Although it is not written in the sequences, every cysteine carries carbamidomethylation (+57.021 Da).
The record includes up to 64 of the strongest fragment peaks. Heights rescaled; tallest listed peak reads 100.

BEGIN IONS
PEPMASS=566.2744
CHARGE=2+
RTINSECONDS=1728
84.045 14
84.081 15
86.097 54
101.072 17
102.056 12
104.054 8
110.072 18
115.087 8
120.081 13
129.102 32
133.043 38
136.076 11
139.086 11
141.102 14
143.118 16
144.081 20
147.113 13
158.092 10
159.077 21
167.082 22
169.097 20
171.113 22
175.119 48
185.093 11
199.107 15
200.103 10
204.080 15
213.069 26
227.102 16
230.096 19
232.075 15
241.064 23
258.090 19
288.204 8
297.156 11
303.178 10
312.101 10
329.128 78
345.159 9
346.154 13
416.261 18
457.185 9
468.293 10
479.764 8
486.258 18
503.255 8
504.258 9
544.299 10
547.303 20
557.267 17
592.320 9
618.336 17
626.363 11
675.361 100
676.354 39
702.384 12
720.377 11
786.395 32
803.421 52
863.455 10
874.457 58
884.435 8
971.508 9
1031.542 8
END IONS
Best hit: CPAQGAMGALR, 99%
Precursor error: +1.6 ppm; Intensity explained: 57%; Backbone bonds with an ion: 9 of 10; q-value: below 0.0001; Source protein: Alpha-2-macroglobulin (MXAN_2417, Q1D9N6); Position in protein: 820-830; Taxon: Myxococcus xanthus; Measured neutral mass: 1130.534 Da; Order taken from the database: G8-A9
Peak identities: 175.119 is y1; 288.204 is y2; 416.261 is y4; 547.303 is y5; 618.336 is y6; 675.361 is y7; 803.421 is y8; 874.457 is y9; 971.508 is y10; 486.258 is y10++; 258.090 is b2; 329.128 is b3; 457.185 is b4; 158.092 is y1-NH3; 786.395 is y8-NH3; 133.043 is a1; 230.096 is a2; 557.267 is parent-H2O++; 141.102 is internal PA-CO; 169.097 is internal PA; 200.103 is internal AQ; 297.156 is internal PAQ; 84.045 is imm(Q-NH3); 86.097 is imm(L/I); 101.072 is imm(Q); 104.054 is imm(M)

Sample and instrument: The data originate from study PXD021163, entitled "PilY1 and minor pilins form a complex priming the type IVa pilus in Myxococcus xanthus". Sample origin: Myxococcus xanthus DK 1622. Sample details: strain: DK1622 derivative. The digesting enzyme was trypsin. Instrument | Q Exactive.